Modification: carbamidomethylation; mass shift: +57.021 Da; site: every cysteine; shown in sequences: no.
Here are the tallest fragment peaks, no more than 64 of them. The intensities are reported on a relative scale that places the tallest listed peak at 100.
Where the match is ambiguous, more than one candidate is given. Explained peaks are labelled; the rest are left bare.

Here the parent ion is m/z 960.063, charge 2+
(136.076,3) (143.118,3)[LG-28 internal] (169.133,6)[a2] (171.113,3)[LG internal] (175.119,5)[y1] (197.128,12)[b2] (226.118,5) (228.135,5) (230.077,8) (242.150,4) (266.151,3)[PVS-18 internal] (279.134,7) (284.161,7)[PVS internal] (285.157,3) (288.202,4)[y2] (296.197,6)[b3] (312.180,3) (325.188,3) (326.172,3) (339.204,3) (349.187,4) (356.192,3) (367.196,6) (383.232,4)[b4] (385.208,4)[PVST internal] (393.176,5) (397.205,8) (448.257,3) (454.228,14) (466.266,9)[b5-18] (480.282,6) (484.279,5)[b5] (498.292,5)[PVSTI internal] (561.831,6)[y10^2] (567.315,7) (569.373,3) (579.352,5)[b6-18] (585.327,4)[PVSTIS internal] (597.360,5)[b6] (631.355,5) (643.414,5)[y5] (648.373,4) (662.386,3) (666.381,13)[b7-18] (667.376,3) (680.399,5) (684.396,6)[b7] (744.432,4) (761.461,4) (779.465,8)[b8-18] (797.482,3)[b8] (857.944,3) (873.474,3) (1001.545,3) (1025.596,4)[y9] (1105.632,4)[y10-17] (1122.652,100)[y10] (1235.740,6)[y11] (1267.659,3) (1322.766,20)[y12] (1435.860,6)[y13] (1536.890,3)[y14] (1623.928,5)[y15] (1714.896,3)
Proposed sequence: VPVSTISIPPLGDILELR
Est. probability: 99%
PTMs: none; Share of listed intensity explained: 65%; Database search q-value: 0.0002; Protein match: Tyrosinase copper-binding domain-containing protein (PSYICH_LOCUS7112, A0A9P0CUK5); Protein's organism: Psylliodes chrysocephalus; Neutral mass: 1918.111 Da; Order taken from the database: V1-P2, P10-D13, I14-E16

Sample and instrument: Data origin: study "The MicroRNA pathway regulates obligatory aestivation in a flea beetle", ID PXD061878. Taxon: Psylliodes chrysocephalus. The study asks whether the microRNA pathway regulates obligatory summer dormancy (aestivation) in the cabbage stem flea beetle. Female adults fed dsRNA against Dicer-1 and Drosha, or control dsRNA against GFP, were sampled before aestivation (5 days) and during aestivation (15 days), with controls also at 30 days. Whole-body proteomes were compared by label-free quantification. Sample conditions: material: whole body, adult females (pool of 4). Enzymatic digestion was performed using trypsin. Acquisition: HCD on Q Exactive.